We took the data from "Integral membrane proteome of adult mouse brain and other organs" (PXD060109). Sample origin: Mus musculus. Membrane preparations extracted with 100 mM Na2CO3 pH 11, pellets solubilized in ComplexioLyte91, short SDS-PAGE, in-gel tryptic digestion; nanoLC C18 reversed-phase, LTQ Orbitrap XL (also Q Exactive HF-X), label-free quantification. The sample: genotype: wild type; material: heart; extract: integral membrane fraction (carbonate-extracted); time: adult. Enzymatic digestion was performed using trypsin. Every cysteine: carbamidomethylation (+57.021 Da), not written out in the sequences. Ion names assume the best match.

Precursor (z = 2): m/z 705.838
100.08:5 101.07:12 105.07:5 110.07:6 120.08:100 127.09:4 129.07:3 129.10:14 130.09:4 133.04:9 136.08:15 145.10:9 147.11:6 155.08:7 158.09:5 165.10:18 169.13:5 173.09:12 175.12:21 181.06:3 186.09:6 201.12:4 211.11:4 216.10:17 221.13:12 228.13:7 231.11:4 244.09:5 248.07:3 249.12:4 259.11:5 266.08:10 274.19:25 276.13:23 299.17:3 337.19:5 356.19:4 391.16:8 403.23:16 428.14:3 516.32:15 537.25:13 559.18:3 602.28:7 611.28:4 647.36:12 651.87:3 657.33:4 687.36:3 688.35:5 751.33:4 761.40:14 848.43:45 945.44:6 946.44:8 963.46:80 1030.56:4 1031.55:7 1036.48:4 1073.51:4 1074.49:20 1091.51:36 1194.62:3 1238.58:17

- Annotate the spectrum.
  * 175.12 = y1+ +R
* 274.19 = y2+ +V
* 403.23 = y3+ +E
* 516.32 = y4+ +L
* 647.36 = y5+ +M
* 761.40 = y6+ +N
* 848.43 = y7+ +S
* 963.46 = y8+ +D
* 1091.51 = y9+ +Q
* 1238.58 = y10+ +F
* 173.09 = b2+ +AT
* 158.09 = y1-NH3+
* 945.44 = y8-H2O+
* 946.44 = y8-NH3+
* 1073.51 = y9-H2O+
* 1074.49 = y9-NH3+
* 537.25 = y9-H2O++
* 611.28 = y10-NH3++
* 155.08 = b2-H2O+
* 145.10 = a2+
* 216.10 = internal-QD-CO
* 221.13 = internal-TF-CO
* 231.11 = internal-TF-H2O
* 244.09 = internal-QD
* 249.12 = internal-TF
* 276.13 = internal-FQ
* 391.16 = internal-FQD
* 101.07 = Q immonium
* 120.08 = F immonium

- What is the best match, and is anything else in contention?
  1. ATFQDSNMLEVR, probability 99%

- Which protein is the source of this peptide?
  Dihydroorotate dehydrogenase (quinone), mitochondrial (Dhodh, O35435), residues 70 to 81.